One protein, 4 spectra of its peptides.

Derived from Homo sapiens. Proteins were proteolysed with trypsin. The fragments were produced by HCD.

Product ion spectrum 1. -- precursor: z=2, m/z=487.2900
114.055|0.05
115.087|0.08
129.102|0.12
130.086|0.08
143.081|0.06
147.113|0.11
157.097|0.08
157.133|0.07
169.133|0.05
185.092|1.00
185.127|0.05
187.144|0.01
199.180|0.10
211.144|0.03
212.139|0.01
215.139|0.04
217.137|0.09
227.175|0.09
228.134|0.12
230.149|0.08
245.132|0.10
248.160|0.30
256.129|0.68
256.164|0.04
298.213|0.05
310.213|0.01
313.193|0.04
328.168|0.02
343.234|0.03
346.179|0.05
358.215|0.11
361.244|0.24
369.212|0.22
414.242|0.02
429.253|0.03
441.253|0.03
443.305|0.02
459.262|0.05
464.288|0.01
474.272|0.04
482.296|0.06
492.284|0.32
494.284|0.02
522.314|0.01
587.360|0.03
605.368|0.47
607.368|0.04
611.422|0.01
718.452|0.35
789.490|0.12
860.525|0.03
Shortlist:
1) [Acetyl]-AAALLMLTK - 0.99
Peak identities:
147.11	y1
248.16	y2
361.24	y3
492.28	y4
605.37	y5
718.45	y6
789.49	y7
860.53	y8
114.06	b1
185.09	b2
256.13	b3
369.21	b4
482.30	b5
129.10	y1-H2O
130.09	y1-NH3
230.15	y2-H2O
343.23	y3-H2O
474.27	y4-H2O
587.36	y5-H2O
464.29	b5-H2O
157.10	a2
228.13	a3
115.09	internal AA-CO
143.08	internal AA
157.13	internal AL-CO
185.13	internal AL
187.14	internal LT-CO
199.18	internal LL-CO
215.14	internal LT
217.14	internal LM-CO
227.18	internal LL
245.13	internal LM
256.16	internal AAL
298.21	internal ALL
328.17	internal MLT-H2O
346.18	internal MLT
358.22	internal LLM
429.25	internal ALLM
459.26	internal LMLT

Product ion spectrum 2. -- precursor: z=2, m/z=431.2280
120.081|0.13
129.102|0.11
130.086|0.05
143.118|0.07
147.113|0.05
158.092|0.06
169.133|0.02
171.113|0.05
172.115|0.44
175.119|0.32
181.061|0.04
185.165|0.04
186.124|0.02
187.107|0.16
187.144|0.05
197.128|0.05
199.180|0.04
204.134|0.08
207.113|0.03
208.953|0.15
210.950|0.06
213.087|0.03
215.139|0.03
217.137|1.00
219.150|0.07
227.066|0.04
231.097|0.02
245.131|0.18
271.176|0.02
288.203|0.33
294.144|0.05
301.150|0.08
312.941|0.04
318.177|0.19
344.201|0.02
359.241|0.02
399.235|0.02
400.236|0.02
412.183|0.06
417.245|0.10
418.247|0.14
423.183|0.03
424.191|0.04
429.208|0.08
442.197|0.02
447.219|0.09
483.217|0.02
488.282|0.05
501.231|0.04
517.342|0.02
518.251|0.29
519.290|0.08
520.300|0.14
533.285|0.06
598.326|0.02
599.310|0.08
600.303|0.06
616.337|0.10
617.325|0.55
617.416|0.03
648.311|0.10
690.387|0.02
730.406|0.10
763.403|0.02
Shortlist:
1) MLVAENGK - 0.99
Peak identities:
147.11	y1
204.13	y2
318.18	y3
447.22	y4
518.25	y5
617.33	y6
730.41	y7
245.13	b2
344.20	b3
129.10	y1-H2O
130.09	y1-NH3
186.12	y2-H2O
187.11	y2-NH3
301.15	y3-NH3
429.21	y4-H2O
501.23	y5-NH3
599.31	y6-H2O
600.30	y6-NH3
217.14	a2
143.12	internal VA-CO
171.11	internal VA

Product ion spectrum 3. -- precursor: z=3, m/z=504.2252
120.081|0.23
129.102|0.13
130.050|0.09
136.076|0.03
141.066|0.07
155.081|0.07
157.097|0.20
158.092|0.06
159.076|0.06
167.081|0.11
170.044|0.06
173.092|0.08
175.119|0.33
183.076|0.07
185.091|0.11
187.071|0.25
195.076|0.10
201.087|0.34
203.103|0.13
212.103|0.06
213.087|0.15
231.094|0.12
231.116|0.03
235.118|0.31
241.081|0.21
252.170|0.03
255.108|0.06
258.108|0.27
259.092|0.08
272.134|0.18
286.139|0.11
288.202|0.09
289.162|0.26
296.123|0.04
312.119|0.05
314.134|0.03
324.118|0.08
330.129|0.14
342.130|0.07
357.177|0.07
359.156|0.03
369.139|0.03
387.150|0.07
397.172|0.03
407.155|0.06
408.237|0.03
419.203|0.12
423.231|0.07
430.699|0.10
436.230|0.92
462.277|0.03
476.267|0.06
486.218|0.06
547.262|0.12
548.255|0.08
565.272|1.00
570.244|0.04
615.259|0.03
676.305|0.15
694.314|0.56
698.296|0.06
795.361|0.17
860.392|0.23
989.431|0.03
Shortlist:
1) VGEAQ[Deamidated]ETTEEFNR - 0.99
Peak identities:
175.12	y1
289.16	y2
436.23	y3
565.27	y4
694.31	y5
795.36	y6
157.10	b2
286.14	b3
357.18	b4
486.22	b5
615.26	b6
158.09	y1-NH3
272.13	y2-NH3
419.20	y3-NH3
547.26	y4-H2O
676.31	y5-H2O
698.30	b7-H2O
129.10	a2
159.08	internal GE-CO
173.09	internal EA-CO
183.08	internal EA-H2O
185.09	internal TT-H2O
187.07	internal GE
201.09	internal EA
203.10	internal TT
241.08	internal Q[Deamidated]E-H2O
258.11	internal GEA
259.09	internal Q[Deamidated]E
312.12	internal EAQ[Deamidated]-H2O
330.13	internal EAQ[Deamidated]
387.15	internal GEAQ[Deamidated]
120.08	imm(F)

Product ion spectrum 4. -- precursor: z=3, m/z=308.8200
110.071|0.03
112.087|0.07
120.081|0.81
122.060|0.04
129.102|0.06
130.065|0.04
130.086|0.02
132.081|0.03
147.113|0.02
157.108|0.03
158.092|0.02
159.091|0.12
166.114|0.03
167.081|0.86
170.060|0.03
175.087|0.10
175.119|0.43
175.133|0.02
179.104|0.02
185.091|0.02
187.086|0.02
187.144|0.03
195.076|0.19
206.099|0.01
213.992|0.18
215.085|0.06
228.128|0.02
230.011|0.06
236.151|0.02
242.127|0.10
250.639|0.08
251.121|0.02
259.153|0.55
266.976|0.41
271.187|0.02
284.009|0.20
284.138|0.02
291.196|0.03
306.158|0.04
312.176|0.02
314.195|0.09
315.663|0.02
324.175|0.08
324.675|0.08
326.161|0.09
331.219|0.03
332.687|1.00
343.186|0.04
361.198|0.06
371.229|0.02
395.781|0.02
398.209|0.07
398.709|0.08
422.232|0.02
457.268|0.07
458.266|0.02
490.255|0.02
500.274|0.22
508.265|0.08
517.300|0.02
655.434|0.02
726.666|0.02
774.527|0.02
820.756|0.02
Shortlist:
1) EMFWRR - 0.99
Peak identities:
175.12	y1
331.22	y2
166.11	y2²⁺
517.30	y3
259.15	y3²⁺
332.69	y4²⁺
398.21	y5²⁺
157.11	y1-H2O
158.09	y1-NH3
314.20	y2-NH3
500.27	y3-NH3
250.64	y3-NH3²⁺
324.18	y4-NH3²⁺
343.19	internal WR
490.26	internal FWR
112.09	imm(R-NH3)
120.08	imm(F)
159.09	imm(W)

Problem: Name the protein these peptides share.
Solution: Cyclin-D1-binding protein 1 (CCNDBP1, O95273).

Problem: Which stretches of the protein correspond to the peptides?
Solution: VGEAQETTEEFNR (37-49), EMFWRR (50-55), AAALLMLTK (171-179), MLVAENGK (260-267).

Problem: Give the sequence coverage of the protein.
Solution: Of 360 residues, they cover 36 (10%).